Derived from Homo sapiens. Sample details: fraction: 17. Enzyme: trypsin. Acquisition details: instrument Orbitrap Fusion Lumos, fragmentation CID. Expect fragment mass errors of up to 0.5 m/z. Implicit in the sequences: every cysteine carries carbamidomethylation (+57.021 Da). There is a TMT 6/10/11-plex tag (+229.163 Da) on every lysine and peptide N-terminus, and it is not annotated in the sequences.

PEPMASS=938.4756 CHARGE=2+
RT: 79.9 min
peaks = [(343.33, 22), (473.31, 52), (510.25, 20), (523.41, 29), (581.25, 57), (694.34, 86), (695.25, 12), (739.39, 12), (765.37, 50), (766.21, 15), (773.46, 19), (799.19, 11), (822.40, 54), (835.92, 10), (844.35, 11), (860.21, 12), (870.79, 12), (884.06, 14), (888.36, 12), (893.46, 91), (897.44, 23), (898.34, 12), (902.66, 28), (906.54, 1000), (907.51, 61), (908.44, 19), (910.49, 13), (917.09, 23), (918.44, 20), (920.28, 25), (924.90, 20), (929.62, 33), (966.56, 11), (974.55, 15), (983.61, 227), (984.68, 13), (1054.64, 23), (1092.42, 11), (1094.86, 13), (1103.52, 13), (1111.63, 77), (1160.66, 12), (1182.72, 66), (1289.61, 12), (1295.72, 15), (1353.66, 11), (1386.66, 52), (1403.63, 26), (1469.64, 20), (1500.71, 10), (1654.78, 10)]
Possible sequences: {"IM(ox)PEEEYSEFK": "probable, 90%"}
Modifications: oxidation on M2 | Calculated mass: 1874.9378 Da | Error: -0.6 ppm | Share of listed intensity explained: 9% | Bonds covered: 4 of 10
Fragment assignments: 1386.66 -> y9, 473.31 -> b2-17, 929.62 -> precursor-18^2, 523.41 -> y2, 902.66 -> y5, 343.33 -> b1, 974.55 -> b6